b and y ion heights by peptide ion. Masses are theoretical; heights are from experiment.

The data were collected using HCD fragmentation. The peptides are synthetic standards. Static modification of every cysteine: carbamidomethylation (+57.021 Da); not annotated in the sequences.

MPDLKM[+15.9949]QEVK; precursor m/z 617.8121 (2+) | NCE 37
147.113 1.00 [y1] / 229.101 0.22 [b2] / 246.181 0.85 [y2] / 344.127 0.71 [b3] / 375.224 0.09 [y3]
389.710 0.10 [y6^2+] / 446.252 0.31 [y7^2+] / 457.212 0.20 [b4] / 503.282 0.26 [y4] / 503.766 0.20 [y8^2+]
552.292 0.77 [y9^2+] / 585.307 0.12 [b5] / 650.318 0.52 [y5] / 732.342 0.03 [b6] / 778.413 0.37 [y6]
860.400 0.08 [b7] / 891.497 0.31 [y7] / 989.443 0.09 [b8] / 1006.524 0.35 [y8] / 1088.511 0.03 [b9]
1103.577 0.20 [y9]

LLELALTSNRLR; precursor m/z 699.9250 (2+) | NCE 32
227.175 0.95 [b2] / 288.203 0.20 [y2] / 356.218 1.00 [b3] / 430.259 0.08 [y7^2+] / 444.304 0.05 [y3]
465.778 0.15 [y8^2+] / 469.302 0.16 [b4] / 522.320 1.00 [y9^2+] / 540.339 0.25 [b5] / 558.347 0.07 [y4]
586.841 0.63 [y10^2+] / 643.383 0.26 [y11^2+] / 645.379 0.19 [y5] / 653.423 0.04 [b6] / 746.427 0.36 [y6]
841.503 0.05 [b8] / 859.511 0.34 [y7] / 930.548 0.45 [y8] / 1043.632 0.22 [y9] / 1111.647 0.23 [b10]
1172.675 0.23 [y10] / 1224.731 0.27 [b11]

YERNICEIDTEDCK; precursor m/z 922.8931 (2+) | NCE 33
147.113 0.16 [y1] / 293.113 0.03 [b2] / 307.143 1.00 [y2] / 422.170 0.27 [y3] / 449.214 0.07 [b3]
483.211 0.03 [b7^2+] / 539.753 0.01 [b8^2+] / 551.213 0.09 [y4] / 563.257 0.06 [b4] / 597.266 0.03 [b9^2+]
652.261 0.34 [y5] / 676.341 0.11 [b5] / 767.288 0.17 [y6] / 776.840 0.06 [y12^2+] / 836.372 0.07 [b6]
880.372 0.06 [y7] / 965.415 0.37 [b7] / 1009.414 0.03 [y8] / 1078.499 0.20 [b8] / 1169.445 0.06 [y9]
1193.526 0.49 [b9] / 1282.529 0.01 [y10] / 1294.573 0.04 [b10] / 1423.616 0.14 [b11] / 1538.643 0.41 [b12]
1698.673 0.04 [b13]

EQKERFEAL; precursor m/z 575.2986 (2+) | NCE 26
132.102 0.21 [y1] / 203.139 0.29 [y2] / 258.108 0.29 [b2] / 446.748 0.36 [y7^2+] / 474.233 0.29 [b7^2+]
509.751 0.64 [b8^2+] / 510.777 0.36 [y8^2+] / 635.351 0.29 [y5] / 764.394 0.57 [y6] / 892.489 1.00 [y7]
947.458 0.14 [b7] / 1018.495 0.14 [b8]

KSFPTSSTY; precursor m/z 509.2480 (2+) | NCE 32
182.081 1.00 [y1] / 216.134 0.06 [b2] / 281.155 0.05 [b5^2+] / 283.129 0.34 [y2] / 363.203 0.18 [b3]
370.161 0.02 [y3] / 457.193 0.02 [y4] / 460.255 0.04 [b4] / 558.241 0.02 [y5] / 561.303 0.10 [b5]
648.335 0.14 [b6] / 655.293 0.14 [y6] / 735.367 0.16 [b7] / 802.362 0.02 [y7] / 836.415 0.20 [b8]

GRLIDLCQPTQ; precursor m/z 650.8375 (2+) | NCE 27
147.076 0.25 [y1] / 248.124 0.10 [y2] / 345.177 0.67 [y3] / 414.723 0.04 [b7^2+] / 440.298 0.10 [b4]
473.235 0.06 [y4] / 555.325 0.17 [b5] / 577.803 0.04 [b10^2+] / 668.409 0.14 [b6] / 828.440 0.19 [b7]
956.498 1.00 [b8] / 1154.599 0.14 [b10]

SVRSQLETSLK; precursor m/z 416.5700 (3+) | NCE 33
147.113 0.49 [y1] / 172.108 0.01 [b3^2+] / 187.108 0.12 [b2] / 224.642 0.04 [y4^2+] / 260.197 0.31 [y2]
279.653 0.05 [b5^2+] / 336.195 0.01 [b6^2+] / 343.209 0.14 [b3] / 347.229 0.31 [y3] / 430.241 0.15 [b4]
448.277 0.63 [y4] / 531.301 0.34 [y9^2+] / 558.299 1.00 [b5] / 577.319 0.47 [y5] / 580.835 0.08 [y10^2+]
671.383 0.20 [b6] / 690.403 0.12 [y6] / 800.426 0.04 [b7] / 901.474 0.02 [b8]

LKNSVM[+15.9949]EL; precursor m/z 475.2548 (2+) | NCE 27
132.102 0.42 [y1] / 242.186 0.20 [b2] / 261.145 0.17 [y2] / 345.186 0.18 [b6^2+] / 356.229 0.07 [b3]
408.180 0.40 [y3] / 409.707 1.00 [b7^2+] / 418.713 0.27 [y7^2+] / 443.261 0.48 [b4] / 507.248 0.04 [y4]
542.330 0.21 [b5] / 689.365 0.50 [b6] / 708.323 0.10 [y6] / 818.408 0.63 [b7] / 836.418 0.39 [y7]

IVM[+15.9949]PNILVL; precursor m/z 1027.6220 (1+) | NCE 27
213.160 0.03 [b2] / 231.170 0.02 [y2] / 360.195 0.35 [b3] / 571.291 0.25 [b5] / 668.434 0.69 [y6]
684.375 1.00 [b6] / 797.459 0.81 [b7] / 815.470 0.14 [y7] / 896.527 0.66 [b8]